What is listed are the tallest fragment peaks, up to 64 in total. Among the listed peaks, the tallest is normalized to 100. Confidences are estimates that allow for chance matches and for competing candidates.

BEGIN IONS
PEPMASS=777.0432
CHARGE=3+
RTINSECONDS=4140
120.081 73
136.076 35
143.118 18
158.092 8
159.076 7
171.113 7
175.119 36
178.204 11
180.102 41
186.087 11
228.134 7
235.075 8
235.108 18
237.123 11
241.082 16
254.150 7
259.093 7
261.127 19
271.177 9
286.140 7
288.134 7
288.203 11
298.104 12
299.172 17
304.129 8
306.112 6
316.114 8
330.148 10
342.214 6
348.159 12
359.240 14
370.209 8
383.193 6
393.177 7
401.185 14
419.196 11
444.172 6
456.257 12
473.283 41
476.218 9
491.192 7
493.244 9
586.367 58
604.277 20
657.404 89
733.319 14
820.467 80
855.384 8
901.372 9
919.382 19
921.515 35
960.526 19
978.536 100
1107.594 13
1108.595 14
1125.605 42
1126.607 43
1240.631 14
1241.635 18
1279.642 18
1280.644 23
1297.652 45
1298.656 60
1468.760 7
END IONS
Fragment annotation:
| m/z | ion |
|---|---|
| 175.119 | y1 +R |
| 288.203 | y2 +L |
| 359.240 | y3 +A |
| 473.283 | y4 +N |
| 586.367 | y5 +L |
| 657.404 | y6 +A |
| 820.467 | y7 +Y |
| 921.515 | y8 +T |
| 978.536 | y9 +G |
| 1125.605 | y10 +F |
| 1240.631 | y11 +D |
| 1297.652 | y12 +G |
| 261.127 | b2 +IM(ox) |
| 348.159 | b3 +S |
| 419.196 | b4 +A |
| 476.218 | b5 +G |
| 604.277 | b6 +Q |
| 733.319 | b7 +E |
| 919.382 | b9 +EG |
| 158.092 | y1-NH3 |
| 271.177 | y2-NH3 |
| 342.214 | y3-NH3 |
| 456.257 | y4-NH3 |
| 960.526 | y9-H2O |
| 1107.594 | y10-H2O |
| 1279.642 | y12-H2O |
| 330.148 | b3-H2O |
| 401.185 | b4-H2O |
| 855.384 | b9-CH4SO |
| 901.372 | b9-H2O |
| 143.118 | int. GI-CO |
| 159.076 | int. SA |
| 171.113 | int. GI |
| 186.087 | int. GQ |
| 228.134 | int. LN |
| 235.075 | int. M(ox)S |
| 235.108 | int. YA |
| 241.082 | int. EE-H2O |
| 259.093 | int. EE |
| 286.140 | int. IGD |
| 298.104 | int. EEG-H2O |
| 299.172 | int. ALN |
| 306.112 | int. M(ox)SA |
| 316.114 | int. EEG |
| 370.209 | int. ALNA |
| 393.177 | int. GTYA |
| 444.172 | int. GQEE |
| 120.081 | imm F |
| 136.076 | imm Y |
| 1108.595 | y10-H2O M+1 |
| 1126.607 | y10 M+1 |
| 1241.635 | y11 M+1 |
| 1280.644 | y12-H2O M+1 |
| 1298.656 | y12 M+1 |
Proposed peptide: IM(ox)SAGQEEGIGDFGTYALNALR, firm, 99%
Monoisotopic mass: 2328.1056 Da
Cleavages seen: 19 of 21
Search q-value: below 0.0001
Protein: Dimethylglycine dehydrogenase, mitochondrial (Dmgdh, Q9DBT9)
Position in protein: 691-712
Species: Mus musculus

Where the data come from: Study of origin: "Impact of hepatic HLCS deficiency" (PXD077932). Sample origin: Mus musculus. Proteins were subjected to digestion with trypsin. Instrument = Orbitrap Fusion Lumos; fragmentation = HCD.